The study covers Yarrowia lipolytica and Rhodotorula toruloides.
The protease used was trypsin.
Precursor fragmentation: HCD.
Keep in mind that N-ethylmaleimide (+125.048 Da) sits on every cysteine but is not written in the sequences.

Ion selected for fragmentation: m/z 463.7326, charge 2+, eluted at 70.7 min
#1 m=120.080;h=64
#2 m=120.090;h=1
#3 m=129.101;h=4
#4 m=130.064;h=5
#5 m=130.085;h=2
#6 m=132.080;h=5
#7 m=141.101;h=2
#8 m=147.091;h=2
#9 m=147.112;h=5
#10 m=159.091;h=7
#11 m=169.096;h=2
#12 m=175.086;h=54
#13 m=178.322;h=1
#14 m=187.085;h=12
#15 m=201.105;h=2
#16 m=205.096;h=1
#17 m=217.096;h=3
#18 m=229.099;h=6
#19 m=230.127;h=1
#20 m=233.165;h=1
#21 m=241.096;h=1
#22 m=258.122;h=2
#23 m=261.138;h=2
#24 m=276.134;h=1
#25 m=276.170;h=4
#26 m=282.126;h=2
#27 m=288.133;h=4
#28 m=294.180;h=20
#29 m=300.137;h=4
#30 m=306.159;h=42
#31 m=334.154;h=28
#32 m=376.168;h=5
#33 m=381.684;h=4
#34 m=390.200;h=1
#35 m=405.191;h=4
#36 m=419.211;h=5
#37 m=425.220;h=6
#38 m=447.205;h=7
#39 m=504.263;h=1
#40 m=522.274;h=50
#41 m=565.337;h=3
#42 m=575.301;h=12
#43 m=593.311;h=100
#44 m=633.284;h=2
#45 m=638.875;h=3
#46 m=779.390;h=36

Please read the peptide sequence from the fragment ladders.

Precursor (2+) at m/z 463.7326: neutral mass 925.451 Da.

y series from the C-terminal end, starting value H2O + H+ (19.018):
y1 147.112: +128.094 = K
y2 294.180: +147.068 = F
y3 425.220: +131.040 = M
y4 522.274: +97.054 = P
y5 593.311: +71.037 = A
y6 779.390: +186.079 = W
Mass difference, last y ion to MH+: 147.07 = F

b ions, from the N-terminus, starting at a proton (1.007):
b2 334.154: +333.147 = a gap that could be F + W
b3 405.191: +71.037 = A
b5 633.284: +228.093 = a gap that could be D + L/I, or E + V, or M + P, or N + N
Gap from the last b ion to MH+ - H2O: 275.16 = a gap that could be F + K

The peptide that matches is FWAPMFK, with a calculated mass of 925.452 Da.

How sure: 99%
Fragment assignments:
* 120.080 = imm(F)
* 129.101 = y1-H2O+
* 130.085 = y1-NH3+
* 141.101 = internal-AP-CO
* 147.112 = y1+
* 159.091 = imm(W)
* 169.096 = internal-AP
* 201.105 = internal-PM-CO
* 229.099 = internal-PM
* 230.127 = internal-WA-CO
* 258.122 = internal-WA
* 276.170 = y2-H2O+
* 294.180 = y2+
* 300.137 = internal-APM
* 306.159 = a2+
* 334.154 = b2+
* 376.168 = internal-PMF
* 381.684 = y6-NH3++
* 390.200 = y6++
* 405.191 = b3+
* 425.220 = y3+
* 447.205 = internal-APMF
* 504.263 = y4-H2O+
* 522.274 = y4+
* 593.311 = y5+
* 633.284 = b5+
* 779.390 = y6+